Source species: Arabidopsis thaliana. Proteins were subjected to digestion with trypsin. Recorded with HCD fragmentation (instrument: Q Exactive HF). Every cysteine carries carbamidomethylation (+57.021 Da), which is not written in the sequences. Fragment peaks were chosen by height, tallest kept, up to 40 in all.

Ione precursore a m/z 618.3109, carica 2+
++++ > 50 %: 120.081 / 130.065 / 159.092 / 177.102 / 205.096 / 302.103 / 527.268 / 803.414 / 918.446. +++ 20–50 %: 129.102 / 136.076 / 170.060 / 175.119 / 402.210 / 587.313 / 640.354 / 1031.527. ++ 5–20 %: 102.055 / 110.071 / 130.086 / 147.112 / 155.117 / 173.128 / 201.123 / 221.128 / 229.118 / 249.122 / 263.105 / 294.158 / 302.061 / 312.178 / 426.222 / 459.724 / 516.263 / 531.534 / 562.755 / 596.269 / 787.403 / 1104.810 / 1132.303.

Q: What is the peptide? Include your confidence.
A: GFLDYITNHR
Match probability: 0.99

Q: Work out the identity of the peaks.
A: {"175.119": "y1", "312.178": "y2", "426.222": "y3", "527.268": "y4", "640.354": "y5", "803.414": "y6", "402.210": "y6(2+)", "918.446": "y7", "459.724": "y7(2+)", "1031.527": "y8", "516.263": "y8(2+)", "205.096": "b2", "596.269": "b5", "177.102": "a2", "201.123": "internal LD-CO", "229.118": "internal LD", "110.071": "imm H", "120.081": "imm F", "136.076": "imm Y"}

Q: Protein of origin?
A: Probable transcription factor At5g28040 (At5g28040, F4K5T4), residues 140 to 149; number of other genes with the same peptide: 3.

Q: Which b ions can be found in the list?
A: b2 and b5.